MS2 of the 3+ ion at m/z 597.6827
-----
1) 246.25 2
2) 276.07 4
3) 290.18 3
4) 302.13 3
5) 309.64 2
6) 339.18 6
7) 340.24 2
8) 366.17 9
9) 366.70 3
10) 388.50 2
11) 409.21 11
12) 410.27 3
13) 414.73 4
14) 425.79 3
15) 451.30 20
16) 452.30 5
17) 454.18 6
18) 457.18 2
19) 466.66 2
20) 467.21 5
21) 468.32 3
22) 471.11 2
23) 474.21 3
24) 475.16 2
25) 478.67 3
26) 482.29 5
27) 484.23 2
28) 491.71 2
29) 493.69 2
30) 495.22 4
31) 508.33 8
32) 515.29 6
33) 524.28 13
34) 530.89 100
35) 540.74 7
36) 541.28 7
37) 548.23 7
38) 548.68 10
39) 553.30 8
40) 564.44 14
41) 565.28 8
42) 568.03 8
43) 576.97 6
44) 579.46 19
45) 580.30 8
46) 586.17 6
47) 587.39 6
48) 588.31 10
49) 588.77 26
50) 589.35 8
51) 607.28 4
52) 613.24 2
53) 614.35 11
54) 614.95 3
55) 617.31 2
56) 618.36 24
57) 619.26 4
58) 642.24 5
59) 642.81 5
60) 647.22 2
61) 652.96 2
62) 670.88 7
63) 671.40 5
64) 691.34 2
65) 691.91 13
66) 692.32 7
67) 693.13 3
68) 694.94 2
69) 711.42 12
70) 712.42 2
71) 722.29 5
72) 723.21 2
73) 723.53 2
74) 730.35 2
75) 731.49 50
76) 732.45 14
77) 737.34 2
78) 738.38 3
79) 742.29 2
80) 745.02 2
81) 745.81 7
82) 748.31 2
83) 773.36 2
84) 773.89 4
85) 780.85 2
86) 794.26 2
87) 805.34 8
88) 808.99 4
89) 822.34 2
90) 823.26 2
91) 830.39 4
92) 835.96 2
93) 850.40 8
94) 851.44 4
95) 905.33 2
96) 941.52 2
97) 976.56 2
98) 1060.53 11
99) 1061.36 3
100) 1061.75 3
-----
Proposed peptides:
#1 (tmtpro)-DVVLPLQDVVYAR | very strong
Modified residues: a TMTpro tag on the N-terminus | Chemical formula: C76[13C]7H136N18[15N]2O23 | Theoretical neutral mass: 1790.0263 Da | Error: -0.0 ppm | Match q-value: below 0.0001 | Protein: Magnesium and cobalt efflux protein CorC (KY5_0394, A0A291Q1D7) | Location: 218-230 | Residues the ladder does not order: D1-V3, A12-R13
Fragment annotation: 246.25 -> y(2), 409.21 -> y(3), 410.27 -> y(3) M+1, 482.29 -> y(8)^2, 508.33 -> y(4), 530.89 -> y(9)^2, 607.28 -> y(5), 618.36 -> b(3), 619.26 -> b(3) M+1, 691.91 -> b(10)^2, 722.29 -> y(6), 723.21 -> y(6) M+1, 731.49 -> b(4), 732.45 -> b(4) M+1, 850.40 -> y(7), 851.44 -> y(7) M+1, 941.52 -> b(6), 1060.53 -> y(9), 1061.36 -> y(9) M+1

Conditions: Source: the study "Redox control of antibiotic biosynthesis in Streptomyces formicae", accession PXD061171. Organism of origin: Streptomyces formicae. Experimental condition: material: whole-cell biomass; medium: SFM agar; time: 5 days growth. Proteolytic enzyme: trypsin. Instrument and fragmentation method: Orbitrap Eclipse, CID. Expect fragment mass errors of up to 0.5 m/z.